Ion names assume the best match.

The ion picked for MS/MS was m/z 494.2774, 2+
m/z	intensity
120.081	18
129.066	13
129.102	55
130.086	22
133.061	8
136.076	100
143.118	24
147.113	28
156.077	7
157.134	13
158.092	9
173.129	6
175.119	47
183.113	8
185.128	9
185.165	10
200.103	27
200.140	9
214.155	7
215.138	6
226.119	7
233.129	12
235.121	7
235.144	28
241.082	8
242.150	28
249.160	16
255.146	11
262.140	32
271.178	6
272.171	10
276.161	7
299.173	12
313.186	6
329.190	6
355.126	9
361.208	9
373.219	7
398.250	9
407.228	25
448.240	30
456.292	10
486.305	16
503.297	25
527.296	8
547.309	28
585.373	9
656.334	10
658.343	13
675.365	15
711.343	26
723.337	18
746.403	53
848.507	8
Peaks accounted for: 129.10: y1-H2O, 746.40: y7, 262.14: y2, 448.24: y4, 242.15: b3, 147.11: y1, 547.31: y5, 130.09: y1-NH3, 675.37: y6, 129.07: b2, 658.34: y6-NH3, 299.17: int AQV, 361.21: y3, 214.16: a3, 313.19: b4
Sequences that fit:
  AGIAQVSVDK: confident
Elemental formula: C42H74N12O15; Calculated mass: 986.5397 Da; Mass error: +0.6 ppm; Share of listed intensity explained: 37%; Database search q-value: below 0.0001; Precursor neutral mass: 986.540 Da; Stretches of unproven order: A1-G2

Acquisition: In terms of species, the sample is from Mus musculus. Conditions of this sample: material: kidney mitochondrial membranes; genotype: wild type; health: healthy; time: age 4-5 weeks. Enzymatic digestion was performed using trypsin. The spectra come from Q Exactive HF, and fragmentation was by HCD.